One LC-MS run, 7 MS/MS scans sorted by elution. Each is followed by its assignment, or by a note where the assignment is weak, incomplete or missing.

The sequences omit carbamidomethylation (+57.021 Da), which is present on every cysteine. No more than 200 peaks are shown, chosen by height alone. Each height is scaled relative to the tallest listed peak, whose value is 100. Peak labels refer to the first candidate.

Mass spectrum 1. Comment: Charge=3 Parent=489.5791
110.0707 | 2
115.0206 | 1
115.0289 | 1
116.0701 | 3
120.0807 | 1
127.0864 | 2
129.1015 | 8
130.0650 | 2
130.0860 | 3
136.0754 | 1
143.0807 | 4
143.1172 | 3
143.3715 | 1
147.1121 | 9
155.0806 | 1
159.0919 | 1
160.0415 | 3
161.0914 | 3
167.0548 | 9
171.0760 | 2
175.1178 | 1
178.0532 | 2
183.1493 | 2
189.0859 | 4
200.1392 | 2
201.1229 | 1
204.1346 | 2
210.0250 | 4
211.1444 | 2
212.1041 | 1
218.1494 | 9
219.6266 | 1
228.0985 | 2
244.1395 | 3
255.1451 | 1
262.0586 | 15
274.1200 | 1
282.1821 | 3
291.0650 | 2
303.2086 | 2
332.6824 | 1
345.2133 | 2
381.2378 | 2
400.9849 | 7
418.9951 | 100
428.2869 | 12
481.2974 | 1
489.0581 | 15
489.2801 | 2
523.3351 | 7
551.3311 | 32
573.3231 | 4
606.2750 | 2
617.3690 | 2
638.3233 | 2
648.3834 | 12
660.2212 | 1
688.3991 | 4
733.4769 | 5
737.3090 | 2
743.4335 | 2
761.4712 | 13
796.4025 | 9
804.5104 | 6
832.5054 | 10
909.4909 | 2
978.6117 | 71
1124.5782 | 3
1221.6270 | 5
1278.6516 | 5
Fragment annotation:
* 129.1015 = y1-H2O
* 130.0860 = y1-NH3
* 136.0754 = imm Y
* 147.1121 = y1
* 161.0914 = a2
* 171.0760 = b2-H2O
* 189.0859 = b2
* 228.0985 = b3-H2O
* 303.2086 = y2
* 638.3233 = y5
* 796.4025 = y7
* 909.4909 = y8
* 1124.5782 = y11
* 1221.6270 = y12
* 1278.6516 = y13
Leading candidate: STGPGASLGTGYDRK
P(correct): 0.90
Mass error: -0.4 ppm; Intensity explained: 13%; Cleavages seen: 8 of 14; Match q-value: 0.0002; Protein: Claudin-3 (CLDN3, O15551)

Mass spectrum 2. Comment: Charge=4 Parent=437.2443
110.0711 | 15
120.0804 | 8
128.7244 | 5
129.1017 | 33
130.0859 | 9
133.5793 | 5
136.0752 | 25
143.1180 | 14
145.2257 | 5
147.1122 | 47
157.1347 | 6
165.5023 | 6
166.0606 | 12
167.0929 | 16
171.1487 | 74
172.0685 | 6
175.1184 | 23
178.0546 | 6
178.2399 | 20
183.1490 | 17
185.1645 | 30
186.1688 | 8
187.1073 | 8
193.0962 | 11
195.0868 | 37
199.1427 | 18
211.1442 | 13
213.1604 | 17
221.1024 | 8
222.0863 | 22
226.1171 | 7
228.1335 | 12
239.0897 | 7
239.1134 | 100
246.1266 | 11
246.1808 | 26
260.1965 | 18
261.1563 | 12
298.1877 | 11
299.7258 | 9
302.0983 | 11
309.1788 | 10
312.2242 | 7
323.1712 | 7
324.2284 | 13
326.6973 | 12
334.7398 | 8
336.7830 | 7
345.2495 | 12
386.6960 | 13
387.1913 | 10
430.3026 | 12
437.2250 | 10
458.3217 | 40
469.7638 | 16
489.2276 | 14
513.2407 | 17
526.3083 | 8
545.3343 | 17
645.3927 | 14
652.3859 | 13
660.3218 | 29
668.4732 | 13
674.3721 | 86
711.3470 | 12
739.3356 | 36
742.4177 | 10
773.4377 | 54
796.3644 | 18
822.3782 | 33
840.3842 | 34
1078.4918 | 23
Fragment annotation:
* 110.0711 = imm H
* 129.1017 = y1-H2O
* 130.0859 = y1-NH3
* 147.1122 = y1
* 221.1024 = b2-H2O
* 239.1134 = b2
* 246.1808 = y2
* 324.2284 = int. PII
* 334.7398 = y6++
* 345.2495 = y3
* 489.2276 = b9++
* 513.2407 = int. PSGRD
* 668.4732 = y6
* 1078.4918 = b10
Leading candidate: THPSGRDPETPIIVVK
P(correct): 0.90
Mass error: +0.5 ppm; Intensity explained: 25%; Cleavages seen: 6 of 15; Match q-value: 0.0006; Protein: Villin-1 (VIL1, P09327)

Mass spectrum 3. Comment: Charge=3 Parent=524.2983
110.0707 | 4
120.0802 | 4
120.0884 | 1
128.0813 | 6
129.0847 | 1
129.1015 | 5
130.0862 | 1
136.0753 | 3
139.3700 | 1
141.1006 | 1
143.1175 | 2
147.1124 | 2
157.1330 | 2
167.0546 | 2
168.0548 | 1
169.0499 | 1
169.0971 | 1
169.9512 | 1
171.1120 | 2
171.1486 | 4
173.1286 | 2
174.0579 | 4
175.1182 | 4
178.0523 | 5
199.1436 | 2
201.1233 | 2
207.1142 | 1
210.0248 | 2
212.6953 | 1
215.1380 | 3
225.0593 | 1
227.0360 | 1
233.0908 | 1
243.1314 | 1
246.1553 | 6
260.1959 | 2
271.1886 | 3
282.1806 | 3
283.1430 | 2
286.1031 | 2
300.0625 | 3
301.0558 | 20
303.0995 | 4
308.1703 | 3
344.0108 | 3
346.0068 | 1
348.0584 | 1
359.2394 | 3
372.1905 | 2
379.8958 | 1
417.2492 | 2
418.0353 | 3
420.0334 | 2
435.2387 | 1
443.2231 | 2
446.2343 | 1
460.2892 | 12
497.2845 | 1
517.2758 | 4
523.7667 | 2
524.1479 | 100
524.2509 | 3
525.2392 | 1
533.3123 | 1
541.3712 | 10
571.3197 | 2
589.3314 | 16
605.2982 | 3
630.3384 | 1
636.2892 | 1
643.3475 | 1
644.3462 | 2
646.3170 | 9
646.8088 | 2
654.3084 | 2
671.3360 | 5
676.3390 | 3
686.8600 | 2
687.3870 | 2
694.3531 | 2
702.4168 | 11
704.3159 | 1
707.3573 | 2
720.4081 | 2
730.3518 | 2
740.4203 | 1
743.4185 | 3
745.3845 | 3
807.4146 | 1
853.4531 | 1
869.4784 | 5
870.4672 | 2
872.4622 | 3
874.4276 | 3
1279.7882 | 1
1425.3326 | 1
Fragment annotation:
* 171.1486 = a2
* 175.1182 = y1
* 199.1436 = b2
* 246.1553 = y2
* 359.2394 = y3
* 435.2387 = b8++
* 460.2892 = y4
* 571.3197 = y5-H2O
* 589.3314 = y5
* 686.8600 = y12++
* 702.4168 = y6
* 740.4203 = b7
* 869.4784 = b8
* 870.4672 = y8-H2O
Leading candidate: VVKLENGEIETIAR
P(correct): 0.99
Mass error: +0.3 ppm; Intensity explained: 19%; Cleavages seen: 8 of 13; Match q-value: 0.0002; Protein: Adipocyte plasma membrane-associated protein (APMAP, Q9HDC9)

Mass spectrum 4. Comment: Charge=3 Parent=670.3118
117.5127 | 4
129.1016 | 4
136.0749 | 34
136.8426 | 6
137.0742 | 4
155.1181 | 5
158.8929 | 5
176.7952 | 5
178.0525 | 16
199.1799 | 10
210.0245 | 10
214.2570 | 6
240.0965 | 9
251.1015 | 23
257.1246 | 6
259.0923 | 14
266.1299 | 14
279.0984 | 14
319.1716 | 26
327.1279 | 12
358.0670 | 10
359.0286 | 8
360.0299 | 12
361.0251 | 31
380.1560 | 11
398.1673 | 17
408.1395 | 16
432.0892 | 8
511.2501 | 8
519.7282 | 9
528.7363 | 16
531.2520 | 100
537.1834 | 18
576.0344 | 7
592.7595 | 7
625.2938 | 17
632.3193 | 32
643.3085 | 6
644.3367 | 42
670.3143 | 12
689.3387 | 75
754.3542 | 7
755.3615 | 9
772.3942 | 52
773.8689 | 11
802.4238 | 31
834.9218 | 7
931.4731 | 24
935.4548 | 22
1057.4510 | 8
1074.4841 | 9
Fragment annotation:
* 136.0749 = imm Y
* 240.0965 = b2-NH3
* 257.1246 = b2
* 266.1299 = y5++
* 319.1716 = y3
* 327.1279 = b3-NH3
* 398.1673 = b4-NH3
* 511.2501 = b5-NH3
* 531.2520 = y5
* 625.2938 = b6-H2O
* 643.3085 = b6
* 644.3367 = y6
* 670.3143 = p+++
* 755.3615 = y7-NH3
* 772.3942 = y7
* 935.4548 = y8
* 1057.4510 = b10-NH3
Leading candidate: QQSALDESNTYQLPDGSR
P(correct): 0.90
Mass error: +0.1 ppm; Intensity explained: 45%; Cleavages seen: 7 of 17; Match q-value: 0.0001; Protein: Actin-like protein 8 (ACTL8, Q9H568)

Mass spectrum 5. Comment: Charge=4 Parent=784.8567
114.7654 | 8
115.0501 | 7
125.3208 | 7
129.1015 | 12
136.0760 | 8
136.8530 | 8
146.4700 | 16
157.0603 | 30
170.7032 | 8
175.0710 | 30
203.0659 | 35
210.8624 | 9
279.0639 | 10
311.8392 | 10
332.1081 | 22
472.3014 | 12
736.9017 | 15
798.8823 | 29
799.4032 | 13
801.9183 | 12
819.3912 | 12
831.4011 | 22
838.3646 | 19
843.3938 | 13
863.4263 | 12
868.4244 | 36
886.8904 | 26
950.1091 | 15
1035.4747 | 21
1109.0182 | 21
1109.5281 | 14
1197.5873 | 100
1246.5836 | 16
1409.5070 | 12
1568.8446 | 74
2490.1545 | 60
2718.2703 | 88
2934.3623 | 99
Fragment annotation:
* 136.0760 = imm Y
* 175.0710 = a2
* 203.0659 = b2
* 332.1081 = int. DSE
* 798.8823 = y13++
* 843.3938 = y6
* 868.4244 = y21+++
* 1035.4747 = y17++
* 1109.0182 = y18++
* 1109.5281 = y18++ 13C
* 1197.5873 = y9
* 2490.1545 = y20
* 2718.2703 = y22
* 2934.3623 = y24
Leading candidate: SDSEDICLFTKDEPNSTPEKTEQFYR
P(correct): 0.90
Mass error: -0.1 ppm; Intensity explained: 60%; Cleavages seen: 9 of 25; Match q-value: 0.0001; Protein: Ribosomal L1 domain-containing protein 1 (RSL1D1, O76021)

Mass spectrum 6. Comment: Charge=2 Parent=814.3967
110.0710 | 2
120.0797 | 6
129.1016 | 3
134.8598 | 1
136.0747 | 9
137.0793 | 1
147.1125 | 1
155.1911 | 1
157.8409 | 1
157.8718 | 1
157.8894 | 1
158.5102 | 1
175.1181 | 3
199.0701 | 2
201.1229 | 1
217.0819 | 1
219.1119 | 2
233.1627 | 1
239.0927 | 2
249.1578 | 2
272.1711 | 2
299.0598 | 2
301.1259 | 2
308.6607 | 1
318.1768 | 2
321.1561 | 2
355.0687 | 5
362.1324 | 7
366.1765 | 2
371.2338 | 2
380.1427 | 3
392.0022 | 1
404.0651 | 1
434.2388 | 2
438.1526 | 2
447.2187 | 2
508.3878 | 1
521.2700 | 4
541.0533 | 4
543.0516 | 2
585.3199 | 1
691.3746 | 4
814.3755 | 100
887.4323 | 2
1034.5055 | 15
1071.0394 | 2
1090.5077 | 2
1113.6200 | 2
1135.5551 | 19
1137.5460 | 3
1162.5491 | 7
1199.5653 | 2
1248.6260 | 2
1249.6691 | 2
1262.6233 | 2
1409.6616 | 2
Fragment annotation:
* 129.1016 = y1-H2O
* 136.0747 = imm Y
* 137.0793 = imm Y 13C
* 147.1125 = y1
* 199.0701 = b2-H2O
* 201.1229 = int. IS
* 217.0819 = b2
* 362.1324 = b3-H2O
* 380.1427 = b3
* 434.2388 = y3
* 521.2700 = y4
* 691.3746 = y6
* 1034.5055 = y9
* 1135.5551 = y10
* 1248.6260 = y11
Leading candidate: ESYITDDIGISTWK
P(correct): 0.99
Mass error: +0.7 ppm; Intensity explained: 29%; Cleavages seen: 8 of 13; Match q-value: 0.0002; Protein: All trans-polyprenyl-diphosphate synthase PDSS2 (PDSS2, Q86YH6)

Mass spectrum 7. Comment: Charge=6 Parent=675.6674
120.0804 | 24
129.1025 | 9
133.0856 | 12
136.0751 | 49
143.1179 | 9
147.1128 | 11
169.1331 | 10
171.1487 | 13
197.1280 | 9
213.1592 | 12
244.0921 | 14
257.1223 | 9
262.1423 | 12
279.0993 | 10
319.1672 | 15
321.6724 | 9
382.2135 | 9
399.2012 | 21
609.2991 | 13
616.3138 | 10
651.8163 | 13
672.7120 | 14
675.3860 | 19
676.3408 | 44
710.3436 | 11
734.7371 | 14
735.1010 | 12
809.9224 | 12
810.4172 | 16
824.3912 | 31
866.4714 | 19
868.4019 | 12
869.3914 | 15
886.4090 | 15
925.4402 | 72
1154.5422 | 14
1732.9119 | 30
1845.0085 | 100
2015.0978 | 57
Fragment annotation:
* 120.0804 = imm F
* 129.1025 = y1-H2O
* 136.0751 = imm Y
* 147.1128 = y1
* 213.1592 = int. LV
* 244.0921 = int. NE
* 262.1423 = y2
* 279.0993 = int. YD
* 809.9224 = y13++
* 810.4172 = y13++ 13C
* 866.4714 = y14++
* 868.4019 = b8-H2O
* 869.3914 = b8-NH3
* 886.4090 = b8
* 1845.0085 = y15
* 2015.0978 = y17
Leading candidate: FAHTNVESLVNEYDDNGEGIILFRPSHLTNKFEDK
P(correct): 0.60
Alternative assignments: none of these [0.40]

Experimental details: Species of origin: Homo sapiens. Sample details: material: cultured cells; health: non-small cell lung cancer; strain: VMRC-LCD; extract: tryptic peptides, SCX-StageTip fractionated. Proteins were cut into peptides with trypsin. Run on Orbitrap Fusion Lumos.